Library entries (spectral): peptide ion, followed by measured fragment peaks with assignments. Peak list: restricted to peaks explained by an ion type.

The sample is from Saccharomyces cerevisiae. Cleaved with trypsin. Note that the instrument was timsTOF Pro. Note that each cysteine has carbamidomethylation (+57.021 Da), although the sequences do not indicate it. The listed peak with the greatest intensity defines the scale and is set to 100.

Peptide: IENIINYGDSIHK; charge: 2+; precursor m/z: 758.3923
243.13: 3 "b2", 284.17: 2 "y2", 329.18: 4 "a3", 341.22: 1 "internal NII",
357.18: 18 "b3", 442.26: 4 "a4", 452.25: 1 "b4-18", 470.26: 18 "b4",
484.29: 4 "y4", 555.34: 1 "a5", 566.31: 2 "b5-17", 583.34: 5 "b5",
599.31: 3 "y5", 628.32: 1 "y11-18^2", 628.82: 1 "y11-17^2", 656.33: 9 "y6",
680.35: 2 "b6-17", 693.33: 1 "y12-17^2", 697.39: 3 "b6", 701.85: 5 "y12^2",
819.40: 9 "y7", 860.44: 2 "b7", 933.44: 16 "y8", 1046.52: 14 "y9",
1159.61: 2 "y10", 1273.65: 15 "y11", 1402.69: 11 "y12", 1515.77: 100 "precursor"
How sure: high, 99%

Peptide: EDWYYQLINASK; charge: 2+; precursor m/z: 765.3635
234.14: 16 "y2", 403.16: 8 "a3", 413.14: 23 "b3-18", 419.23: 24 "y4",
431.16: 95 "b3", 518.30: 10 "internal YQLI", 532.32: 13 "y5", 576.21: 58 "b4-18",
594.22: 36 "b4", 634.82: 9 "y10-17^2", 645.39: 43 "y6", 756.85: 7 "precursor-17^2",
757.28: 9 "b5", 773.45: 76 "y7", 936.51: 100 "y8", 1099.58: 58 "y9",
1285.65: 9 "y10", 1529.73: 38 "precursor"
How sure: high, 99%

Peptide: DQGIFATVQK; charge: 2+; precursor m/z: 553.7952
226.08: 6 "b2-18", 244.09: 10 "b2", 257.16: 3 "y2-18", 258.14: 4 "y2-17",
275.17: 6 "y2", 283.10: 4 "b3-18", 284.09: 5 "b3-17", 299.17: 3 "internal QGI",
301.11: 22 "b3", 374.24: 6 "y3", 386.20: 8 "a4", 397.17: 2 "b4-17",
414.20: 6 "b4", 457.28: 3 "y4-18", 475.28: 6 "y4", 496.28: 2 "y9^2",
545.29: 4 "precursor-17^2", 546.32: 23 "y5", 675.37: 9 "y6-18", 693.39: 100 "y6",
806.47: 21 "y7", 863.50: 51 "y8", 973.54: 6 "y9-18"
How sure: high, 99%

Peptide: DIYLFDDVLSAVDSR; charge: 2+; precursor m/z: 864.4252
201.12: 9 "a2", 229.12: 12 "b2", 262.15: 5 "y2", 277.16: 11 "internal IY",
390.24: 4 "internal IYL", 392.18: 81 "b3", 424.23: 10 "internal YLF", 491.21: 9 "internal LFDD",
505.26: 100 "b4", 539.25: 6 "internal YLFD", 547.28: 31 "y5", 634.32: 91 "y6",
652.33: 37 "b5", 741.86: 6 "y13-17^2", 747.40: 70 "y7", 846.46: 4 "y8",
882.40: 9 "b7", 961.50: 11 "y9", 963.45: 3 "b8-18", 981.46: 12 "b8",
982.46: 14 "b8+i", 1076.53: 20 "y10", 1223.59: 30 "y11"
How sure: high, 99%